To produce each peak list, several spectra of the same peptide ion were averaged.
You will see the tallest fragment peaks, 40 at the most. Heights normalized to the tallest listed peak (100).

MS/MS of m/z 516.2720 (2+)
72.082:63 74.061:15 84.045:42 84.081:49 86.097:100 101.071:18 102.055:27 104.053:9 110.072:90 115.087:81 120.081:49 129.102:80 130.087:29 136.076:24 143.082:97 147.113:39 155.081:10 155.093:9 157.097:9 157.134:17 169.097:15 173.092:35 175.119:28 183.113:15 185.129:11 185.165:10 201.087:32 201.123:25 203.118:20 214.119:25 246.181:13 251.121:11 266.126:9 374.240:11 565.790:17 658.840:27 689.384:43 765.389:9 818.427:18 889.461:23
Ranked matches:
1. AAAES(+27.99)SIQVK [50%]
2. AAAESS(+27.99)IQVK [45%]
The site of the modification is ambiguous.
Species: Escherichia coli
Assigned peaks for the first candidate:
147.11 y1
246.18 y2
374.24 y3
689.38 y6
818.43 y7
889.46 y8
143.08 b2
214.12 b3
129.10 y1-H2O
130.09 y1-NH3
115.09 a2
173.09 int(AE-CO)
183.11 int(SI-H2O)
201.09 int(AE)
201.12 int(SI)
72.08 immonium V
84.05 immonium E-H2O
84.08 immonium K-NH3
86.10 immonium L/I
101.07 immonium Q
102.06 immonium E

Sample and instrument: Source organism: Escherichia coli. The technique used to fragment the peptides was HCD.